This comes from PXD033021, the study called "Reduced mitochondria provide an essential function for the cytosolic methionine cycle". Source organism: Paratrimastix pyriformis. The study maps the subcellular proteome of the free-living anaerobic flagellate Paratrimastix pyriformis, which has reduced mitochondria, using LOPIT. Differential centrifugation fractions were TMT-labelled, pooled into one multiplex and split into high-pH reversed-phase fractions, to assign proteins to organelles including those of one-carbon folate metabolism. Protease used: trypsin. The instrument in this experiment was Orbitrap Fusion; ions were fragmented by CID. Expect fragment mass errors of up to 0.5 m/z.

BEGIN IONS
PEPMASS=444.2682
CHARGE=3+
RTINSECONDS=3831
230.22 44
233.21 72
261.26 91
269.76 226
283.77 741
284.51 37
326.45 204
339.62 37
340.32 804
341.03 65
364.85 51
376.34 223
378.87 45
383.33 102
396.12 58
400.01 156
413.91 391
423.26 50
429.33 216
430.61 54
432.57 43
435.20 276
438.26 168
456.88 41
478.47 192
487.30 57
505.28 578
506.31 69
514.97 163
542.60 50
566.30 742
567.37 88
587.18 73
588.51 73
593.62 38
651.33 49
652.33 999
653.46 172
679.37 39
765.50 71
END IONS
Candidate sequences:
1) (tmt)-AQHLFEK(tmt): 99%
Molecular formula: C56[13C]8H101N13[15N]2O15 | Monoisotopic mass: 1329.7811 Da | Error: +1.3 ppm | Explained intensity: 74% | Bond coverage: 5 of 6 | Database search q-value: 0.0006 | From protein: Acetyl-CoA synthetase (PAPYR_6378, A0ABQ8UIG0) | Location: 873-879 | Specificity: one end was not made by the enzyme | Residues whose order the peaks leave open: A1-Q2
Assigned peaks: 376.34 = y1; 505.28 = y2; 652.33 = y3; 765.50 = y4; 383.33 = y4++; 429.33 = b2; 566.30 = b3; 283.77 = b3++; 679.37 = b4; 340.32 = b4++; 413.91 = b5++; 478.47 = b6++; 487.30 = y2-H2O; 438.26 = precursor-H2O+++; 506.31 = y2 M+1; 567.37 = b3 M+1; 653.46 = y3 M+1